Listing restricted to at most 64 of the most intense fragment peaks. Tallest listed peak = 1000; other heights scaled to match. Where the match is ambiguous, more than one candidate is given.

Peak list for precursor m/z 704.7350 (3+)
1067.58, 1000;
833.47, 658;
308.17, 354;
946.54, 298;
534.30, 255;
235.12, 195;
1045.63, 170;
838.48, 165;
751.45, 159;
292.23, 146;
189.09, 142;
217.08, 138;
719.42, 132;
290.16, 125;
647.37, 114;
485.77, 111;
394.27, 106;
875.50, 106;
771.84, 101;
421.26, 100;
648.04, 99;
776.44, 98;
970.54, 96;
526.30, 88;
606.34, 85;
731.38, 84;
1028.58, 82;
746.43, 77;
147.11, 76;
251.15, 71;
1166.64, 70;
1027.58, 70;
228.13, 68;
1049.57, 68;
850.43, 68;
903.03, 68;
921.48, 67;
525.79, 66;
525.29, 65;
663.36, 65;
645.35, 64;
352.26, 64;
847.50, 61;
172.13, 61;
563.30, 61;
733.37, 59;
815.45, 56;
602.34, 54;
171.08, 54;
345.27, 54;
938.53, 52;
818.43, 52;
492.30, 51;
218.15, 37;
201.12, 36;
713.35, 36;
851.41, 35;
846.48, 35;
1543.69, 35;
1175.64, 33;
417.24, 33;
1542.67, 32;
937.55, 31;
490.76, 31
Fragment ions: y1 (147.11), y2 (218.15), y7 (647.37), y8 (746.43), y10 (970.54), y10 2+ (485.77), y11 (1067.58), y11 2+ (534.30), y12 (1166.64), y17 2+ (846.48), y18 2+ (903.03), y19 3+ (648.04), b3 (308.17), b4 (421.26), b5 (492.30), b6 (606.34), b7 (719.42), b8 (833.47), b8 2+ (417.24), b9 (946.54), b10 (1045.63), y2-NH3 (201.12), y11-H2O (1049.57), y11-H2O 2+ (525.29), y11-NH3 2+ (525.79), b3-H2O (290.16), b8-H2O (815.45), b10-NH3 (1028.58), NL internal (228.13), PH internal (235.12), HL internal (251.15), PHSVAA internal (563.30)
Putative peptide: AVHLANLNLVPHSVAASVTAK (high, 99%)
Modified residues: none; Formula: C94H158N28O27; Backbone bonds with an ion: 14 of 20; Observed mass: 2111.183 Da; Order taken from the database: A1-V2, H12-S13, A15-T19

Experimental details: The sample under study is from Homo sapiens. Sample conditions: strain: U2OS; treatment: hydroxyurea; time: 2 h; extract: His10-SUMO-2 conjugate purification (denaturing). The digestion used trypsin. Spectra were acquired by HCD fragmentation.